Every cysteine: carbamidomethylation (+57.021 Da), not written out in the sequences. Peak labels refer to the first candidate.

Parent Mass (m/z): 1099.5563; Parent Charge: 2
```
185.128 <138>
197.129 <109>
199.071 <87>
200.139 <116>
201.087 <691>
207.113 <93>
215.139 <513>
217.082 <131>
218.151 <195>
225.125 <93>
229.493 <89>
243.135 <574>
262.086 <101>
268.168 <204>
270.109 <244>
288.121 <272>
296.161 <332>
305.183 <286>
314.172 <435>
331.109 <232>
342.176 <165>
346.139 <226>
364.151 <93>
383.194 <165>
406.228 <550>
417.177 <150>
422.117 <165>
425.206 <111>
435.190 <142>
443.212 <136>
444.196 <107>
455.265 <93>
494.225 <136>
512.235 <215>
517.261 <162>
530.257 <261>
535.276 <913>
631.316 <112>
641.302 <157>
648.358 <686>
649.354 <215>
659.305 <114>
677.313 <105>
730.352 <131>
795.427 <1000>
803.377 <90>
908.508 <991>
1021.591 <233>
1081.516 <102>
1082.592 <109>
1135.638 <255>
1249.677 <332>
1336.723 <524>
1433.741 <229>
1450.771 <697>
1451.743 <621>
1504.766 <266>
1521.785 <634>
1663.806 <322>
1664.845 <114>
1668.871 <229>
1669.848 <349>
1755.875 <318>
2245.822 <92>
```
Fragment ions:
* 795.427 = y7
* 908.508 = y8
* 535.276 = y5
* 1450.771 = y13
* 201.087 = int AE
* 648.358 = y6
* 1521.785 = y14
* 243.135 = b2
* 406.228 = y4
* 1336.723 = y12
* 215.139 = a2
* 314.172 = b3
* 296.161 = b3-H2O
* 1249.677 = y11
* 1663.806 = b15
* 1755.875 = y16
* 305.183 = y3
* 288.121 = int AES
* 1504.766 = y14-NH3
* 1135.638 = y10
* 270.109 = int AES-H2O
* 1021.591 = y9
* 1433.741 = y13-NH3
* 1668.871 = y15
* 346.139 = int ESF-H2O
* 512.235 = b5-H2O
* 218.151 = y2
* 342.176 = int NNI
* 517.261 = y5-H2O
* 435.190 = int AESF
* 185.128 = int LA
* 443.212 = b4
* 217.082 = int ES
* 730.352 = b7-H2O
* 200.139 = y2-H2O
* 659.305 = b6-H2O
* 425.206 = b4-H2O
* 677.313 = b6
* 225.125 = b2-H2O
* 455.265 = int NNIL
* 364.151 = int ESF
* 199.071 = int ES-H2O
Potential peptides:
- ELAESFANSNNILFIETSAK [very high, 99%]
Monoisotopic mass: 2197.0903 Da
Precursor mass error: +3.5 ppm
Cleavages seen: 17 of 19
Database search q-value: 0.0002
Observed mass: 2197.098 Da

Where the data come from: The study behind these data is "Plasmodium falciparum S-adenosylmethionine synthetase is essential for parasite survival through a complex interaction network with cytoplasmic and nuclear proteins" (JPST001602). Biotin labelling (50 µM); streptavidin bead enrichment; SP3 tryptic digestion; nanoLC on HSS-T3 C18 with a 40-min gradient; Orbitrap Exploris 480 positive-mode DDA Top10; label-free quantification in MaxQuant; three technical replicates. Experimental condition: organism: Plasmodium falciparum; strain: NF54; extract: streptavidin pull-down of biotinylated proteins; method: nanoLC-MS/MS Orbitrap Exploris 480 DDA positive mode. Protease used: trypsin. The data were collected using HCD fragmentation.